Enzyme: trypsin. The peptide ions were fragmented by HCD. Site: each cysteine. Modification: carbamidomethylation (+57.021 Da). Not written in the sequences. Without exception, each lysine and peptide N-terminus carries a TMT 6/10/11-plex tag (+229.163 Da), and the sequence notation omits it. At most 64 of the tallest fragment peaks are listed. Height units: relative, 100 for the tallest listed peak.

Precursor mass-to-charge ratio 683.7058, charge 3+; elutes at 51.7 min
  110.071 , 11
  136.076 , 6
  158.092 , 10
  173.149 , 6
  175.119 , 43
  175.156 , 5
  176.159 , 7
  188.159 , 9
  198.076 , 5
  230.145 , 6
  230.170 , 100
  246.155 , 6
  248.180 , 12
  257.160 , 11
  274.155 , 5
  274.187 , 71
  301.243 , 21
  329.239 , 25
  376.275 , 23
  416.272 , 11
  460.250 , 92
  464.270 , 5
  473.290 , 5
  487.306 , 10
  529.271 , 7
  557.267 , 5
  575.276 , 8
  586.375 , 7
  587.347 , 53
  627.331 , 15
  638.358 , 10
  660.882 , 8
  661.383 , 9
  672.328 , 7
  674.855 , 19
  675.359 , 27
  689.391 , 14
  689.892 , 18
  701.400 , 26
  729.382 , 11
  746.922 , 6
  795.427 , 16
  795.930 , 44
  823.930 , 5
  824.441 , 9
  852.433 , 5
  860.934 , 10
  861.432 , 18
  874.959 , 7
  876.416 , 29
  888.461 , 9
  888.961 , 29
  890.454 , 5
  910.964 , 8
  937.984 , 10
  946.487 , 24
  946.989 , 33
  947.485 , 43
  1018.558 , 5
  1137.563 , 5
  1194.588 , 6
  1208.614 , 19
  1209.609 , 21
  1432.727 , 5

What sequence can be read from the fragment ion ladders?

Precursor m/z 683.7058, charge 3+, neutral mass 2048.096 Da.

Starting from water plus a proton (19.018), the y series reads from the C-terminus:
y1 175.119: +156.101 = R
y2 274.187: +99.068 = V
y? 460.250: +186.063 = a gap that could be W, or A + D, or E + G
y? 575.276: +115.026 = possibly D
y? 672.328: +97.052 = P
y? 876.416: +204.088 = a gap that could be F + G
The last y ion falls 1172.69 short of MH+, which corresponds to a gap of unknown composition

b series from the N-terminal end, starting value H+ (1.007):
b1 329.239: +328.232 = V with the terminal +229.16
b2 416.272: +87.033 = S
b3 487.306: +71.034 = A
b4 586.375: +99.069 = V
b5 701.400: +115.025 = D

From b 701.400, y 876.416 and the neutral mass: 472.29 = a gap that could be D + K(+229.16)

These singly charged ions give only part of the sequence: VSAVD[gap 472.29][gap 204.088]P[gap 115.026][gap 186.063]VR.

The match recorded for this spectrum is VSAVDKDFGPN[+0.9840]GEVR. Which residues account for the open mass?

472.29 Da is K[+229.1629]D, whose residues add up to 472.285.
204.088 Da is FG, whose residues add up to 204.090.
115.026 Da is N[+0.9840], whose residues add up to 115.027.
186.063 Da is GE, whose residues add up to 186.064.
Total: 2048.094 Da calculated, 2048.096 Da from the precursor.

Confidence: very strong
Explained peaks: {"158.092": "y1-NH3", "175.119": "y1", "230.170": "whole tag", "257.160": "y2-NH3", "274.187": "y2", "301.243": "a1", "329.239": "b1", "416.272": "b2", "460.250": "y4", "473.290": "int. DK", "487.306": "b3", "557.267": "y5-H2O", "575.276": "y5", "586.375": "b4", "587.347": "b7++", "660.882": "b8++", "661.383": "b8++ M+1", "672.328": "y6", "674.855": "y10++", "675.359": "y10++ M+1", "689.391": "b9++", "689.892": "b9++ M+1", "701.400": "b5", "795.427": "b11++", "823.930": "b12++", "852.433": "y14-NH3++", "860.934": "y14++", "861.432": "y14++ M+1", "876.416": "y8", "888.461": "b13++", "937.984": "b14++"}